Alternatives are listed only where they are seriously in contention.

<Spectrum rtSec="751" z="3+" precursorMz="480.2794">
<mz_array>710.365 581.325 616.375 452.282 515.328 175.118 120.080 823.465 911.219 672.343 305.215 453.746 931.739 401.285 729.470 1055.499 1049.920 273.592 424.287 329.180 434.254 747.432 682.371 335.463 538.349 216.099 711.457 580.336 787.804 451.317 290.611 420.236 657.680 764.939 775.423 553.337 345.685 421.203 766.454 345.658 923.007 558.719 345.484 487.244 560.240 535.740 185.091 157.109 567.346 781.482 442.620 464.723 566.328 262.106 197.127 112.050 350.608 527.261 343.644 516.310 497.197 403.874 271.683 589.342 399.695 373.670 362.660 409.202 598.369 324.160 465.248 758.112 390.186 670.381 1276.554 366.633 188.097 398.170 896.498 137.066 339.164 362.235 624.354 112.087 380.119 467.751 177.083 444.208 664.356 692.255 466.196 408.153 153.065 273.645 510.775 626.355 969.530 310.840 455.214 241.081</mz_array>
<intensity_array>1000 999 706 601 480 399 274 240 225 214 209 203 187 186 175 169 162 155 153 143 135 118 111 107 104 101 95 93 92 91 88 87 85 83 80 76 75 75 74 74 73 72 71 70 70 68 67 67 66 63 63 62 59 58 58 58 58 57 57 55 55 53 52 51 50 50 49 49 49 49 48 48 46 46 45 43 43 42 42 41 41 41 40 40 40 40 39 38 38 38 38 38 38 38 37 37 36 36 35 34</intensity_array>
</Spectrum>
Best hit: [TMTpro]-FEELTNLIR (confidence 99%)
Chemical formula: C59[13C]7H108N14[15N]2O19; Calculated monoisotopic mass: 1437.8152 Da; Bonds covered: 7 of 8; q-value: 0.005
Fragment annotation: imm. R-NH3 112.087 | imm. F 120.080 | y1-H2O 157.109 | y1 175.118 | internal TN 216.099 | whole tag 305.215 | internal LTN 329.180 | y3 401.285 | a1 424.287 | b1 452.282 | y4 515.328 | b2 581.325 | y5-H2O 598.369 | y5 616.375 | a3 682.371 | b3 710.365 | y8-H2O 969.530

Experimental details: The sample was obtained from Homo sapiens. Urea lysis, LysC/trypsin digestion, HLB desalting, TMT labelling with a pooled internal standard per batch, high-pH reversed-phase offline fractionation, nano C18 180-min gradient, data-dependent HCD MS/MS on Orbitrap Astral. Sample details: run type: fraction series; material: spinal cord tissue; extract: high-pH reversed-phase peptide fraction; fraction: 05. Digestion: trypsin. Run on Orbitrap Astral, fragmented with HCD.